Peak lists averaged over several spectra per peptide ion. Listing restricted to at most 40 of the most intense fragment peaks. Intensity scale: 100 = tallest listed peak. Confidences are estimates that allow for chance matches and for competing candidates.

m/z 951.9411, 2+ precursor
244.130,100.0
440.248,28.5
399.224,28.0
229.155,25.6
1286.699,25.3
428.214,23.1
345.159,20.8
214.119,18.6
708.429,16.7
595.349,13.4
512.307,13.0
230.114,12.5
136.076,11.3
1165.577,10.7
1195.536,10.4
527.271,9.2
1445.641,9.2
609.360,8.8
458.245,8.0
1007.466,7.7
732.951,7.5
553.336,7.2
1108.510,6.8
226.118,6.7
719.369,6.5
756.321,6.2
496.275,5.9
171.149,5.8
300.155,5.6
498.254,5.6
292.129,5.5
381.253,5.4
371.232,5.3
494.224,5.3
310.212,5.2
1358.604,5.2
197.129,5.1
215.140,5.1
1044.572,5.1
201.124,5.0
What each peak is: 1007.466 [y(11)] | 1108.510 [y(12)] | 1195.536 [y(13)] | 1358.604 [y(14)] | 1445.641 [y(15)] | 214.119 [b(2)] | 345.159 [b(3)] | 458.245 [b(4)] | 527.271 [b(5)-18] | 136.076 [immonium Y]
Match: (+43.01)-VAMLSYSTGTSGAGSDVEK (strong)
Chemical formula: C78H127N21O32S
Monoisotopic mass: 1901.8677 Da
Explained intensity: 21%
Protein's organism: Escherichia coli
Residues the ladder does not order: V1-A2, G9-K19

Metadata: This sample is of Escherichia coli origin. Fragmentation was done with HCD.